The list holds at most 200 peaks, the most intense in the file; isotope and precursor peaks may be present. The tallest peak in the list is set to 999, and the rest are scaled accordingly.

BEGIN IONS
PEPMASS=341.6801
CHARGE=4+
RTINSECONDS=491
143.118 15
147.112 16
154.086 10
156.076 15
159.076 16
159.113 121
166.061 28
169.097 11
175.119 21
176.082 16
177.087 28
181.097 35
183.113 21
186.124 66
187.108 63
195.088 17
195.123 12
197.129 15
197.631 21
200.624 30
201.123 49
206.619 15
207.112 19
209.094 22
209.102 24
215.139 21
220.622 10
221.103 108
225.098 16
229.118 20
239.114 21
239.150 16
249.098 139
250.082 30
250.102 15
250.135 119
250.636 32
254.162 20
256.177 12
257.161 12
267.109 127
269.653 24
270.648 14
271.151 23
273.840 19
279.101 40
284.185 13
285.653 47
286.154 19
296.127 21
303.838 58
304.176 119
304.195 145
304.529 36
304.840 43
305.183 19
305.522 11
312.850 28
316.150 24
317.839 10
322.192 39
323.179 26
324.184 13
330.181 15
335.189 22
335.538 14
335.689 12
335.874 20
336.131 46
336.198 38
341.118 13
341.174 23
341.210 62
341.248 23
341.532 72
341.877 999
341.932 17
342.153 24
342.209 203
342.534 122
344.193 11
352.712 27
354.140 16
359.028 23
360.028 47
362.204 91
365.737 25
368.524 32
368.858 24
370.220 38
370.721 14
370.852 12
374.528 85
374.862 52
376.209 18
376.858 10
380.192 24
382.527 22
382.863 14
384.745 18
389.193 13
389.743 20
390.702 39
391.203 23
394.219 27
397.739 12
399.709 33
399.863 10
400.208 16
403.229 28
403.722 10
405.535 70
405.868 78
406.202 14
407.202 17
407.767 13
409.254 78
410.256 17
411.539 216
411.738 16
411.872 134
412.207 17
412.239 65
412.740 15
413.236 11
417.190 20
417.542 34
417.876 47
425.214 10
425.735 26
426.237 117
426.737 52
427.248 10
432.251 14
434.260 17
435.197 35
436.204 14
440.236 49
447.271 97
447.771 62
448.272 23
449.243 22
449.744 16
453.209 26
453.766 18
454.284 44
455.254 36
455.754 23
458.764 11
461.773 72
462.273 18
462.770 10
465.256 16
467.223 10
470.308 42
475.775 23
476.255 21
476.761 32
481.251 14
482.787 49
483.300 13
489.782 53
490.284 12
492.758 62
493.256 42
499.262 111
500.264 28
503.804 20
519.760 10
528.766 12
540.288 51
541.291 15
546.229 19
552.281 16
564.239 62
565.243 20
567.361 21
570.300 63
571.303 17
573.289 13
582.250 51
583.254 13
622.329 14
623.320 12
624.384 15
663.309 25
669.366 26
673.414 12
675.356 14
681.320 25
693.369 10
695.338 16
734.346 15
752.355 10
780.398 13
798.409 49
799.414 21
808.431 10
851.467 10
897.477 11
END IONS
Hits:
1. IEHSVEVAHGKAS, 0.99
Modified residues: none
Precursor mass error: +1.5 ppm
Cleavages seen: 10 of 12
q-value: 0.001
Protein: Lysosomal-associated transmembrane protein 5 (LAPTM5, Q13571)
Precursor neutral mass: 1362.691 Da
Matched peaks:
- y(2)-H2O, 159.076
- y(2), 177.087
- a(2), 215.139
- y(5)++, 250.135
- y(5)++ 13C, 250.636
- internal-GKA, 257.161
- y(6)++, 285.653
- y(6)++ 13C, 286.154
- internal-SVE, 316.150
- y(7)++, 335.189
- y(7)++ 13C, 335.689
- internal-EHS-H2O, 336.131
- y(4)-H2O, 344.193
- internal-EHS, 354.140
- y(4), 362.204
- y(11)+++, 374.528
- y(11)+++ 13C, 374.862
- b(3), 380.192
- y(8)-H2O++, 390.702
- y(8)-H2O++ 13C, 391.203
- internal-AHGK, 394.219
- y(8)++, 399.709
- y(8)++ 13C, 400.208
- y(12)+++, 417.542
- y(12)+++ 13C, 417.876
- y(9)-H2O++, 440.236
- y(9)++, 449.243
- y(9)++ 13C, 449.744
- internal-EHSV, 453.209
- b(4), 467.223
- y(5)-H2O, 481.251
- y(10)++, 492.758
- y(10)++ 13C, 493.256
- y(5), 499.262
- y(5) 13C, 500.264
- y(6), 570.300
- y(6) 13C, 571.303
- y(7), 669.366
- b(6), 695.338
- y(8)-H2O, 780.398
- y(8), 798.409
- y(8) 13C, 799.414
- y(9), 897.477

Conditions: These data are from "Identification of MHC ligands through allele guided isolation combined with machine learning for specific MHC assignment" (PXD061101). The sample originates from Homo sapiens. The study tests how the acetonitrile concentration used to elute MHC class I ligands from C18 cartridges changes which ligands are recovered, including modified peptides and allele-specific ligands. Immunoprecipitated MHC eluates from one cell line lysate were split and eluted with 5%, 20%, 35%, 50% acetonitrile or a sequential mix. The data also support a new MHC class I ligand prediction algorithm. Sample details: strain: LP-1; material: cell line MHC class I immunopeptides; extract: sequential acetonitrile elution (mix). No protease step here; the peptides were measured undigested. For these measurements the instrument was Q Exactive and fragmentation was done by HCD.